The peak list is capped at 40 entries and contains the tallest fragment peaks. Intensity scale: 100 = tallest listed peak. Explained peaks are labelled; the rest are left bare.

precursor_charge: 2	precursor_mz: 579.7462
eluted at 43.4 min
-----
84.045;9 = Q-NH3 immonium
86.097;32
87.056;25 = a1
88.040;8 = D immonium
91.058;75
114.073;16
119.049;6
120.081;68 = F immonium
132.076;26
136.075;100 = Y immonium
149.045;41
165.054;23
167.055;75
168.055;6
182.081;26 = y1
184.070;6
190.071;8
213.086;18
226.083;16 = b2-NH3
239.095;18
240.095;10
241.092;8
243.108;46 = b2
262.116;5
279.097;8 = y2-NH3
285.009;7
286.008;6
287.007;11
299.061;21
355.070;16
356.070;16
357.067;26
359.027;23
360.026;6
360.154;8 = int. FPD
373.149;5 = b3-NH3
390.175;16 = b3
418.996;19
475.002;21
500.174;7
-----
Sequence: NQFPDFNNY (90%)
Elemental formula: C53H67N13O17
Intensity explained: 38%
Backbone bonds with an ion: 3 of 8
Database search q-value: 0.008
Organism: Homo sapiens
Neutral mass: 1157.478 Da
Order not fixed by the main ion series: N1-Q2, P4-N8

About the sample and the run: Sample origin: Homo sapiens. Peptides analyzed as is, no protease digest. The mass spectrometer used for acquisition was Q Exactive HF.